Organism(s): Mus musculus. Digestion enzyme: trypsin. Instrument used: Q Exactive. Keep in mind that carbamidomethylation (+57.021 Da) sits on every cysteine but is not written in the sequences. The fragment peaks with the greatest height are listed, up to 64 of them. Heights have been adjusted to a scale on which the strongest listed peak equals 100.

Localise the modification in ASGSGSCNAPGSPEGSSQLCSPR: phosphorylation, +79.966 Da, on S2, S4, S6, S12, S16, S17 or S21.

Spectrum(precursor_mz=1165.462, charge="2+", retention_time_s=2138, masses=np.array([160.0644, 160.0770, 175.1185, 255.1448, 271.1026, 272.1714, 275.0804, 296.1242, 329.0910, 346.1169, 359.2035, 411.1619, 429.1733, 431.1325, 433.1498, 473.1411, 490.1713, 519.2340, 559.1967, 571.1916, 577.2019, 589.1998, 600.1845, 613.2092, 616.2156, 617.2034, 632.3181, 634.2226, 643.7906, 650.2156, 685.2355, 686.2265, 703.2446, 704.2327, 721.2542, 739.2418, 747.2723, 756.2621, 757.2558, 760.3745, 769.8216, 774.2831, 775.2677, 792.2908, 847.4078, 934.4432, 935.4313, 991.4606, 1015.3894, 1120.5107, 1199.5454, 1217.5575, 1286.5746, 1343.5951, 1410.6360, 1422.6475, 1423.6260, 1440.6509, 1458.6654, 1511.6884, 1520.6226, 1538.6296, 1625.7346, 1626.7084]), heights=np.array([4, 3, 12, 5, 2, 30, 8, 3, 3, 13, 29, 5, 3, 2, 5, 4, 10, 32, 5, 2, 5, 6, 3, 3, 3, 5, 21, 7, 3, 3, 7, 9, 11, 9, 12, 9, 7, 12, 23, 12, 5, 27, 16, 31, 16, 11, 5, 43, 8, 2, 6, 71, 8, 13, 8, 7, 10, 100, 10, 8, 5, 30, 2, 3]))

S12 is the site: ASGSGSCNAPGS(ph)PEGSSQLCSPR. Localization to S12 is in line with y8+ at 934.4432, y9+ at 991.4606 and y11+ at 1217.5575; localization to S16 is not. A fit to y7+ at 847.4078, y9+ at 991.4606 and y11+ at 1217.5575 is obtained with S12 and not with S17. Evidence: b8+ at 721.2542, b9+ at 792.2908 and y14+ at 1538.6296. Fits S12. Does not fit S6.

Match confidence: 99%
Peak labels: y14-H3PO4+ 1440.6509; y11+ 1217.5575; y9+ 991.4606; y4+ 519.2340; b9+ 792.2908; y14+ 1538.6296; y2+ 272.1714; y3+ 359.2035; b9-H2O+ 774.2831; y5+ 632.3181; y7+ 847.4078; b9-NH3+ 775.2677; internal CNA 346.1169; y13-H3PO4+ 1343.5951; y1+ 175.1185; y6+ 760.3745; b8+ 721.2542; b8-H2O+ 703.2446; y8+ 934.4432; b8-NH3+ 704.2327; internal CN 275.0804; y12-H3PO4+ 1286.5746; b12-H3PO4+ 1015.3894; y15-H3PO4+ 1511.6884; b7-H2O+ 589.1998; y11-H2O+ 1199.5454; y14++ 769.8216; y14-H2O+ 1520.6226; internal SCNA 433.1498; y2-NH3+ 255.1448; y12-H3PO4++ 643.7906; b6-H2O+ 429.1733; y16-H3PO4+ 1625.7346; y10+ 1120.5107